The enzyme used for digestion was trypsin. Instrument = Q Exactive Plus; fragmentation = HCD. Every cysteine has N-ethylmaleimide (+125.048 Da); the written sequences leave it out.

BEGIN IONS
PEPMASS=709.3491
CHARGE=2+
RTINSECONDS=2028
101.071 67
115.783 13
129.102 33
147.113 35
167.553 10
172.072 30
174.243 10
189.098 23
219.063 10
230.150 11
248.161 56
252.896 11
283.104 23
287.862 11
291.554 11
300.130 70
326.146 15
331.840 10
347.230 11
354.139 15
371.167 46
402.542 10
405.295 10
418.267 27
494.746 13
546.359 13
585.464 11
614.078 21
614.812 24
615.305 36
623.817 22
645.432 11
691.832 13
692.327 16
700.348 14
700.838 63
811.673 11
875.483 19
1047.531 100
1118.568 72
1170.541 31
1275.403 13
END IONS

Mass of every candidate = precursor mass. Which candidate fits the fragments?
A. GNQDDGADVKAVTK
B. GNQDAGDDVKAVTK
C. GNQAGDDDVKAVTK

Candidate C. How many b and y ions match? 11 for A, 12 for B and 14 for C.

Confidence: confident
Fragment assignments: y10 (1047.531); y11 (1118.568); b3 (300.130); immonium Q (101.071); parent-NH3(2+) (700.838); y2 (248.161); b4 (371.167); y12-NH3(2+) (615.305); y1 (147.113); y1-H2O (129.102); b12 (1170.541); b2 (172.072); y4 (418.267); y12-H2O(2+) (614.812); b3-NH3 (283.104); y12(2+) (623.817); y8 (875.483); b4-NH3 (354.139); parent-H2O(2+) (700.348); y5 (546.359); y6 (645.432); y2-H2O (230.150); y3 (347.230)